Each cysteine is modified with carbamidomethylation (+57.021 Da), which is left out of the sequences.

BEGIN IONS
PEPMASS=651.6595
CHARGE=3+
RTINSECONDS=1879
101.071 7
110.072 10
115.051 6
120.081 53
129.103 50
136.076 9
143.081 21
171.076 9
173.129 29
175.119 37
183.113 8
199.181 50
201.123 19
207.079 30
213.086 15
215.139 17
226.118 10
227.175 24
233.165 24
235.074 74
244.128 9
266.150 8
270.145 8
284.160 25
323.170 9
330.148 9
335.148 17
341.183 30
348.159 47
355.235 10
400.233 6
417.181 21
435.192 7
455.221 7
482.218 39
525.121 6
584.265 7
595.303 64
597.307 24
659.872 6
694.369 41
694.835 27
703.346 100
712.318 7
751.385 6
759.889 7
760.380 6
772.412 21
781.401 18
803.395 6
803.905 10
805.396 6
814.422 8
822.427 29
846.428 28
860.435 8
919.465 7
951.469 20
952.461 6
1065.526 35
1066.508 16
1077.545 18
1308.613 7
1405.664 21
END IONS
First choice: M[+15.9949]SLSLPDKNEQVLFCR (99%)
Molecular formula: C83H137N23O27S2
Matched intensity: 68%
Backbone bonds with an ion: 14 of 15
Protein match: DNA excision repair protein ERCC-6 (ERCC6, Q03468)
Location: 752-767
Observed mass: 1951.957 Da
Order not fixed by the main ion series: M1-S2
Fragment matches:
101.071  Imm-Q
120.081  Imm-F
171.076  b(2)-CH4SO
173.129  SL-CO internal
175.119  y(1)
183.113  SL-H2O internal
201.123  SL internal
207.079  a(2)
213.086  PD internal
235.074  b(2)
244.128  DK internal
284.160  b(3)-CH4SO
330.148  b(3)-H2O
335.148  y(2)
341.183  PDK internal
348.159  b(3)
417.181  b(4)-H2O
435.192  b(4)
455.221  PDKN internal
482.218  y(3)
584.265  PDKNE internal
595.303  y(4)
597.307  y(9)++
694.369  y(5)
694.835  y(11)-NH3++
703.346  y(11)++
751.385  y(12)-NH3++
759.889  y(12)++
803.395  y(13)++
805.396  y(6)-NH3
822.427  y(6)
951.469  y(7)
1065.526  y(8)
1308.613  y(10)
1405.664  y(11)

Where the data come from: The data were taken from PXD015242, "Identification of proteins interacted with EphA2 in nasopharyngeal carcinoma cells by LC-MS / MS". Organism: Homo sapiens. Sample conditions: strain: 5-8F nasopharyngeal carcinoma cell line; material: cell lysate; health: nasopharyngeal carcinoma; extract: anti-EphA2 co-immunoprecipitate, SDS-PAGE in-gel tryptic digest. The proteins were cleaved with trypsin. Mass spectrometer: Q Exactive. Fragmentation method: HCD.